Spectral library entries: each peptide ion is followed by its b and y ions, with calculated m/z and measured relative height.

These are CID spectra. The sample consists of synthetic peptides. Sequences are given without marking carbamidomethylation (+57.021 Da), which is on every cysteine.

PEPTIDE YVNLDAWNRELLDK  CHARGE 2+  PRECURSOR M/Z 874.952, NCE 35
Peak: 262.1397 / 100 [y2]
Peak: 263.1390 / 50 [b2]
Peak: 375.2238 / 150 [y3]
Peak: 377.1819 / 220 [b3]
Peak: 488.3079 / 170 [y4]
Peak: 490.2660 / 60 [b4]
Peak: 566.7803 / 20 [b9(2+)]
Peak: 572.8091 / 180 [y9(2+)]
Peak: 605.2930 / 210 [b5]
Peak: 617.3505 / 100 [y5]
Peak: 630.3226 / 60 [y10(2+)]
Peak: 631.3016 / 120 [b10(2+)]
Peak: 676.3301 / 70 [b6]
Peak: 686.8646 / 130 [y11(2+)]
Peak: 687.8437 / 60 [b11(2+)]
Peak: 743.8860 / 820 [y12(2+)]
Peak: 773.4516 / 140 [y6]
Peak: 793.4203 / 100 [y13(2+)]
Peak: 801.8992 / 70 [b13(2+)]
Peak: 862.4094 / 50 [b7]
Peak: 887.4945 / 190 [y7]
Peak: 976.4523 / 20 [b8]
Peak: 1073.5739 / 360 [y8]
Peak: 1132.5535 / 150 [b9]
Peak: 1144.6110 / 1000 [y9]
Peak: 1259.6378 / 430 [y10]
Peak: 1261.5961 / 390 [b10]
Peak: 1372.7219 / 90 [y11]
Peak: 1374.6801 / 510 [b11]
Peak: 1486.7649 / 140 [y12]
Peak: 1487.7642 / 740 [b12]
Peak: 1585.8333 / 30 [y13]
Peak: 1602.7911 / 560 [b13]

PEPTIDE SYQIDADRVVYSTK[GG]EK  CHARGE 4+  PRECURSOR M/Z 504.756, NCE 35
Peak: 251.1026 / 170 [b2]
Peak: 259.6503 / 10 [y3(2+)]
Peak: 276.1554 / 50 [y2]
Peak: 310.1741 / 20 [y4(2+)]
Peak: 353.6901 / 50 [y5(2+)]
Peak: 356.5292 / 10 [y8(3+)]
Peak: 379.1612 / 50 [b3]
Peak: 408.5629 / 10 [y9(3+)]
Peak: 435.2218 / 100 [y6(2+)]
Peak: 470.5843 / 70 [y11(3+)]
Peak: 475.2223 / 50 [b8(2+)]
Peak: 484.7560 / 300 [y7(2+)]
Peak: 492.2453 / 90 [b4]
Peak: 508.9266 / 20 [y12(3+)]
Peak: 518.2933 / 70 [y3]
Peak: 524.7565 / 50 [b9(2+)]
Peak: 534.2902 / 60 [y8(2+)]
Peak: 546.6213 / 360 [y13(3+)]
Peak: 574.2908 / 80 [b10(2+)]
Peak: 580.9565 / 40 [b14(3+)]
Peak: 589.3075 / 1000 [y14(3+)]
Peak: 612.3408 / 20 [y9(2+)]
Peak: 619.3409 / 70 [y4]
Peak: 623.9708 / 20 [b15(3+)]
Peak: 643.6619 / 40 [y15(3+)]
Peak: 655.8224 / 150 [b11(2+)]
Peak: 669.8542 / 60 [y10(2+)]
Peak: 678.3093 / 10 [b6]
Peak: 699.3384 / 180 [b12(2+)]
Peak: 705.3728 / 60 [y11(2+)]
Peak: 706.3730 / 90 [y5]
Peak: 762.8863 / 100 [y12(2+)]
Peak: 819.4283 / 10 [y13(2+)]
Peak: 869.4363 / 40 [y6]
Peak: 870.9312 / 20 [b14(2+)]
Peak: 1048.5059 / 10 [b9]
Peak: 1147.5742 / 10 [b10]

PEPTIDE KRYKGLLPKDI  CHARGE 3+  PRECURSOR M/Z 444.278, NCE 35
Peak: 132.1019 / 62 [y1]
Peak: 143.1053 / 38 [b2(2+)]
Peak: 236.6419 / 25 [y4(2+)]
Peak: 247.1288 / 237 [y2]
Peak: 285.2033 / 25 [b2]
Peak: 288.6844 / 263 [b4(2+)]
Peak: 293.1840 / 50 [y5(2+)]
Peak: 317.1952 / 50 [b5(2+)]
Peak: 373.7372 / 237 [b6(2+)]
Peak: 375.2238 / 62 [y3]
Peak: 378.2367 / 38 [y7(2+)]
Peak: 430.2793 / 1000 [b7(2+)]
Peak: 448.2667 / 50 [b3]
Peak: 472.2766 / 700 [y4]
Peak: 478.8056 / 188 [b8(2+)]
Peak: 523.8159 / 25 [y9(2+)]
Peak: 542.8531 / 938 [b9(2+)]
Peak: 576.3616 / 163 [b4]
Peak: 585.3607 / 175 [y5]
Peak: 600.3666 / 487 [b10(2+)]
Peak: 633.3831 / 25 [b5]
Peak: 698.4447 / 25 [y6]
Peak: 746.4672 / 38 [b6]
Peak: 755.4662 / 125 [y7]
Peak: 859.5512 / 263 [b7]

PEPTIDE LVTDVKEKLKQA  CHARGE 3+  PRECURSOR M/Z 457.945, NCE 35
Peak: 213.1598 / 90 [b2]
Peak: 422.7662 / 30 [y7(2+)]
Peak: 429.2344 / 20 [b4]
Peak: 472.3004 / 100 [y8(2+)]
Peak: 529.8138 / 30 [y9(2+)]
Peak: 577.8608 / 10 [b10(2+)]
Peak: 580.3377 / 1000 [y10(2+)]
Peak: 629.8719 / 150 [y11(2+)]
Peak: 641.8901 / 20 [b11(2+)]

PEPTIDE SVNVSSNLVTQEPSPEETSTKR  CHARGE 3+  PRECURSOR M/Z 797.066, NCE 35
Peak: 301.1506 / 50 [b3]
Peak: 400.2191 / 80 [b4]
Peak: 474.2433 / 30 [y8(2+)]
Peak: 487.2511 / 20 [b5]
Peak: 566.2856 / 140 [y10(2+)]
Peak: 592.3413 / 20 [y5]
Peak: 630.8069 / 80 [y11(2+)]
Peak: 694.8362 / 20 [y12(2+)]
Peak: 721.3839 / 10 [y6]
Peak: 745.3601 / 150 [y13(2+)]
Peak: 851.4363 / 50 [y15(2+)]
Peak: 900.4785 / 30 [b9]
Peak: 908.4578 / 90 [y16(2+)]
Peak: 951.9738 / 220 [y17(2+)]
Peak: 995.4898 / 1000 [y18(2+)]
Peak: 1001.5262 / 10 [b10]
Peak: 1045.0240 / 200 [y19(2+)]
Peak: 1102.0455 / 720 [y20(2+)]
Peak: 1129.5848 / 20 [b11]
Peak: 1131.5641 / 40 [y10]
Peak: 1258.6273 / 30 [b12]

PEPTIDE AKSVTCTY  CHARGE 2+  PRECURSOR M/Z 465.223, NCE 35
Peak: 182.0812 / 505 [y1]
Peak: 200.1394 / 221 [b2]
Peak: 283.1288 / 316 [y2]
Peak: 287.1714 / 21 [b3]
Peak: 324.1627 / 21 [b6(2+)]
Peak: 374.6866 / 200 [b7(2+)]
Peak: 386.2398 / 779 [b4]
Peak: 429.7049 / 42 [y7(2+)]
Peak: 443.1595 / 621 [y3]
Peak: 487.2875 / 368 [b5]
Peak: 544.2072 / 905 [y4]
Peak: 643.2756 / 32 [y5]
Peak: 647.3181 / 326 [b6]
Peak: 730.3076 / 579 [y6]
Peak: 748.3658 / 1000 [b7]
Peak: 858.4026 / 11 [y7]

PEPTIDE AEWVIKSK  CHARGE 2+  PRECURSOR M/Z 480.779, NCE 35
Peak: 147.1128 / 20 [y1]
Peak: 201.0870 / 200 [b2]
Peak: 234.1448 / 70 [y2]
Peak: 287.6998 / 20 [y5(2+)]
Peak: 362.2398 / 180 [y3]
Peak: 380.7394 / 1000 [y6(2+)]
Peak: 387.1663 / 310 [b3]
Peak: 407.7265 / 30 [b7(2+)]
Peak: 445.2607 / 110 [y7(2+)]
Peak: 475.3239 / 300 [y4]
Peak: 486.2347 / 60 [b4]
Peak: 574.3923 / 440 [y5]
Peak: 599.3188 / 100 [b5]
Peak: 760.4716 / 800 [y6]
Peak: 814.4457 / 30 [b7]
Peak: 889.5142 / 20 [y7]

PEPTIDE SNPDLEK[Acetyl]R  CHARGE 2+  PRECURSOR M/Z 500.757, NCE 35
Peak: 202.0822 / 90 [b2]
Peak: 345.2245 / 20 [y2]
Peak: 400.2191 / 1000 [y6(2+)]
Peak: 474.2671 / 40 [y3]
Peak: 527.2460 / 20 [b5]
Peak: 587.3511 / 20 [y4]
Peak: 702.3781 / 20 [y5]
Peak: 799.4308 / 300 [y6]

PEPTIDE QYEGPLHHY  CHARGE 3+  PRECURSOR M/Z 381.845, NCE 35
Peak: 182.0812 / 125 [y1]
Peak: 228.6031 / 75 [y3(2+)]
Peak: 319.1401 / 25 [y2]
Peak: 333.6715 / 75 [y5(2+)]
Peak: 362.1823 / 1000 [y6(2+)]
Peak: 426.7036 / 200 [y7(2+)]
Peak: 456.1990 / 150 [y3]
Peak: 481.7276 / 100 [b8(2+)]
Peak: 508.2352 / 25 [y8(2+)]
Peak: 569.2831 / 50 [y4]
Peak: 825.3890 / 75 [b7]